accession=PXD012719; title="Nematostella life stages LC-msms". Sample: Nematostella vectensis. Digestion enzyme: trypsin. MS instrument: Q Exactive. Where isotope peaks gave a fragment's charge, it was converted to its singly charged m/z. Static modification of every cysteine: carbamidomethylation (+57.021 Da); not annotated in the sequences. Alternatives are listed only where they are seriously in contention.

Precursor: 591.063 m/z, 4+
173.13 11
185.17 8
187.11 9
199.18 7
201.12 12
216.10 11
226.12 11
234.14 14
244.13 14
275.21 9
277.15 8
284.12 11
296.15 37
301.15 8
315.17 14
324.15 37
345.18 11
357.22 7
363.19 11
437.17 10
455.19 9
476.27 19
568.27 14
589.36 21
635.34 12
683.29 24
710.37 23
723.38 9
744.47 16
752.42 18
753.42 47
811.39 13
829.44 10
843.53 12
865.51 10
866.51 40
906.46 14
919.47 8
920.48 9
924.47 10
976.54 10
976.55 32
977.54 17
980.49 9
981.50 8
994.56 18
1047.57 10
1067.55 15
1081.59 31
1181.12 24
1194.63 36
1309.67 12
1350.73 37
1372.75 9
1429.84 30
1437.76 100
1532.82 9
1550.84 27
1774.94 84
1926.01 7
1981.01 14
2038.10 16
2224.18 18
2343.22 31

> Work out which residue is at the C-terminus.
Lysine (K).

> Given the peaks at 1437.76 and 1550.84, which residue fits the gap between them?
Gap: 113.08 | Match: leucine or isoleucine (L/I) | Residue mass: 113.08

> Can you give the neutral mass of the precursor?
Subtract 1.00728 from the m/z and multiply the result by 4: 2360.223 Da.

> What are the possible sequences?
HWMLDKLSGVFAPRPSTGPHK (confidence 99%)

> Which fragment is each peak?
internal-SGV-18 226.12, internal-SGV 244.13, a2 296.15, b2 324.15, internal-LDK 357.22, b3-18 437.17, b3 455.19, b4 568.27, b5 683.29, y14-18^2 710.37, y7 723.38, b6 811.39, b7-18 906.46, b7 924.47, y9 976.54, y10 1047.57, parent^2 1181.12, y11 1194.63, y13 1350.73, y14 1437.76, y15-18 1532.82, y15 1550.84, b18 1981.01, y19 2038.10, y20 2224.18

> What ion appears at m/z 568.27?
m/z 568.27 is due to b4, that is, the first 4 residues (HWML), charge 1+.

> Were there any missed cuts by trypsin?
Uncut after K6; total 1.

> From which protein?
40S ribosomal protein S4 (NEMVEDRAFT_v1g173646, A7SRV8), residues 17 to 37.

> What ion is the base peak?
m/z 1437.76: y14, the last 14 residues (SGVFAPRPSTGPHK), charge 1+.